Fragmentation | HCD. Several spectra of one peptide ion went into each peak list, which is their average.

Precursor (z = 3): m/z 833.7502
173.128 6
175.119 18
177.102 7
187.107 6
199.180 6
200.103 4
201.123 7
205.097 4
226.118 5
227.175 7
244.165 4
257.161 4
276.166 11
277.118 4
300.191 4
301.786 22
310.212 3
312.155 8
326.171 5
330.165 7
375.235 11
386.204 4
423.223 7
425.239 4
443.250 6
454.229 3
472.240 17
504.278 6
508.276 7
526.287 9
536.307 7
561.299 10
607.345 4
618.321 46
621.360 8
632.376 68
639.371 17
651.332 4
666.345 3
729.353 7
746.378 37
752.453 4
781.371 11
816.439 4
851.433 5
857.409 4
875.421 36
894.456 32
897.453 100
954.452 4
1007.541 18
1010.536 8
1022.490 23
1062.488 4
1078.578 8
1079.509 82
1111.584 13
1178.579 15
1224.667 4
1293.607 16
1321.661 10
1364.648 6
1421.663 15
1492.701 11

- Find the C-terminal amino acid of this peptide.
  Arginine, symbol R.

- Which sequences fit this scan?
    LDKDPPDLIAGADVGFEQGGEVTR (0.99)

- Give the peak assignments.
  y10 at 1079.509; y6 at 618.321; y7 at 746.378; y8 at 875.421; b8 at 894.456; y9 at 1022.490; b9 at 1007.541; y1 at 175.119; b4 at 472.240; y12 at 1293.607; y11 at 1178.579; y14 at 1421.663; y2 at 276.166; y15 at 1492.701; b7 at 781.371; y3 at 375.235; y5 at 561.299; b13 at 1321.661; b10 at 1078.578; int EVT-18 at 312.155; int PPDLI at 536.307; y7-17 at 729.353; int EVT at 330.165; int LI at 227.175; int GF-28 at 177.102; int PPDL at 423.223; a2 at 201.123; int LI-28 at 199.180; y13 at 1364.648; y4 at 504.278; int PDL at 326.171; y17-17^2 at 851.433; int GF at 205.097; int AGA at 200.103; y10-17 at 1062.488; y8-18 at 857.409; int PPDLIA at 607.345; int FE at 277.118; b6 at 666.345; b4-18 at 454.229

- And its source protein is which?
  Endonuclease V (nfi, P68739), residues 23 to 46.